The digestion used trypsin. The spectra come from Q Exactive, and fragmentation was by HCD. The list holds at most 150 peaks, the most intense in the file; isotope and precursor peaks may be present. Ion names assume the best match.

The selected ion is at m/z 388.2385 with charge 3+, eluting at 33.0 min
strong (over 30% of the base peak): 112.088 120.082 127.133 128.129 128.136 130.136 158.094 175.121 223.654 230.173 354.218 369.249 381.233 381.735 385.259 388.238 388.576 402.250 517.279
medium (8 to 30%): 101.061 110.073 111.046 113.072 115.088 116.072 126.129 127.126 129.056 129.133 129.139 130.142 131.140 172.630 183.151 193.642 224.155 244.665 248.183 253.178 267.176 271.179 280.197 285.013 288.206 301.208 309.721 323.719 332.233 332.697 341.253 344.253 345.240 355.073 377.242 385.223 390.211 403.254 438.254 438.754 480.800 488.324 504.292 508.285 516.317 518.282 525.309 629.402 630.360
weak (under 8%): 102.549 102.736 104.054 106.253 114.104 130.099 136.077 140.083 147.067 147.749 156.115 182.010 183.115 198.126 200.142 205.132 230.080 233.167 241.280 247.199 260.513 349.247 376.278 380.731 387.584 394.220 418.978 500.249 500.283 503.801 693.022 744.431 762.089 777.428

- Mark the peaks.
  175.121 (y1); 288.206 (y2); 402.250 (y3); 517.279 (y4); 630.360 (y5); 777.428 (y6); 193.642 (b1(2+)); 267.176 (b2(2+)); 323.719 (b3(2+)); 381.233 (b4(2+)); 438.254 (b5(2+)); 158.094 (y1-17); 271.179 (y2-17); 385.223 (y3-17); 500.249 (y4-17); 516.317 (b2-17); 629.402 (b3-17); 744.431 (b4-17); 388.238 (parent(3+)); 230.080 (internal DN); 112.088 (Imm-R-17); 120.082 (Imm-F); 230.173 (tag ion); 126.129 (reporter ion); 127.126 (reporter ion); 127.133 (reporter ion); 128.129 (reporter ion); 128.136 (reporter ion); 129.133 (reporter ion); 129.139 (reporter ion); 130.136 (reporter ion); 130.142 (reporter ion); 131.140 (reporter ion); 381.735 (b4(2+)+i); 388.576 (parent(3+)+i); 403.254 (y3+i); 438.754 (b5(2+)+i); 518.282 (y4+i)

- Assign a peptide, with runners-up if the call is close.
  [+229.1629]-RFIDNLR
Probability: 99%
Other contenders: none

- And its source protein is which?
  Collagen alpha-1(VI) chain (Col6a1, Q04857, Mus musculus), residues 67 to 73.

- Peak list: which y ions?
  y1, y2, y3, y4, y5 and y6.

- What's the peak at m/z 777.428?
  m/z 777.428 is due to y6, that is, the last 6 residues (FIDNLR), charge 1+.

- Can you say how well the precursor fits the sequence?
  The computed m/z is 388.2347; the error is therefore +9.9 ppm.